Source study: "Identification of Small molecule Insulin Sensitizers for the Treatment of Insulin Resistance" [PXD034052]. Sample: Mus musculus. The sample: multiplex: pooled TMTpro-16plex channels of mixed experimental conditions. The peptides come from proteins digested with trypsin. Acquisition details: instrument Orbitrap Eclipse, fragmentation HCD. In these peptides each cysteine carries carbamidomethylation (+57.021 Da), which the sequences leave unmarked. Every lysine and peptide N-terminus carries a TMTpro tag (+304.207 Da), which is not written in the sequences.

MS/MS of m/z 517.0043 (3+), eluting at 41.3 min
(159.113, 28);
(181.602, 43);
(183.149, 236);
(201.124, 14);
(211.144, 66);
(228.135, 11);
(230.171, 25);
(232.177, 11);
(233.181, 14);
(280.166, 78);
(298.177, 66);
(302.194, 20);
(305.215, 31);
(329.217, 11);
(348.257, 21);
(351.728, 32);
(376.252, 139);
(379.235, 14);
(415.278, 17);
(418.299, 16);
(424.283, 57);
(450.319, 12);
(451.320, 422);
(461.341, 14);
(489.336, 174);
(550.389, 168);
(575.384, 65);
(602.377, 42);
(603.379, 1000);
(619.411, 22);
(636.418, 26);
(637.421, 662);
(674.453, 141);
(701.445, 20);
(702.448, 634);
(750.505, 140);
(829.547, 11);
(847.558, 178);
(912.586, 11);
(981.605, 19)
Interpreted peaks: y1 451.320, y2 550.389, y3 637.421, y4 750.505, y5 847.558, y5 2+ 424.283, b1 376.252, b2 489.336, b3 603.379, b4 702.448, b6 912.586, y3-H2O 619.411, y5-H2O 829.547, y5-H2O 2+ 415.278, b7-H2O 981.605, a1 348.257, a2 461.341, a3 575.384, a4 674.453, int(PI-CO) 183.149, int(IS) 201.124, int(PI) 211.144, int(LN) 228.135, int(PIS-H2O) 280.166, int(PIS) 298.177, cleaved tag 305.215
Proposed sequence: ALNVPISVK
Conf.: 99%
Modified residues: only the fixed ones; Elemental formula: C59[13C]14H127N13[15N]4O18; Intensity explained: 93%; Precursor neutral mass: 1547.991 Da